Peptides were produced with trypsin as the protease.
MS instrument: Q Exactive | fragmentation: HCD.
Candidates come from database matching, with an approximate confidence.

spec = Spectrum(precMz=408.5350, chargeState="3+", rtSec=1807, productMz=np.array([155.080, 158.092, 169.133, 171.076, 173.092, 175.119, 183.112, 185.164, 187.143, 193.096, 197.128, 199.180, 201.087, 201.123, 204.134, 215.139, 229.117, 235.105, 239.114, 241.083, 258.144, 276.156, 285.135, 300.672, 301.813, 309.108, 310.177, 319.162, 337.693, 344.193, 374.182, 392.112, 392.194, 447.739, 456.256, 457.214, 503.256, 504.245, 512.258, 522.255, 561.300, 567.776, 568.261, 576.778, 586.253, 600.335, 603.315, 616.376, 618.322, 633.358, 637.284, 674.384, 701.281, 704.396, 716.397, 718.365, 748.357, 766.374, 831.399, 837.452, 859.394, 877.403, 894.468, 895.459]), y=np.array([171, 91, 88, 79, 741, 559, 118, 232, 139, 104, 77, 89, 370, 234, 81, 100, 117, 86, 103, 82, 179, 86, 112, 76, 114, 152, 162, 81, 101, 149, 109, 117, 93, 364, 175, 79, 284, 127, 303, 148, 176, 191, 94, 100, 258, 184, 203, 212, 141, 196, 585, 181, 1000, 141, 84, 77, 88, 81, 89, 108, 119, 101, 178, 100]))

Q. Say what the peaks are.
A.
- 276.156: y2
- 561.300: y4
- 674.384: y5
- 337.693: y5++
- 837.452: y6
- 894.468: y7
- 447.739: y7++
- 512.258: y8++
- 576.778: y9++
- 201.087: b2
- 258.144: y2-H2O
- 503.256: y8-H2O++
- 567.776: y9-H2O++
- 568.261: y9-NH3++
- 173.092: a2

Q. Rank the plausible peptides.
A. AEEGYIREEK [0.99]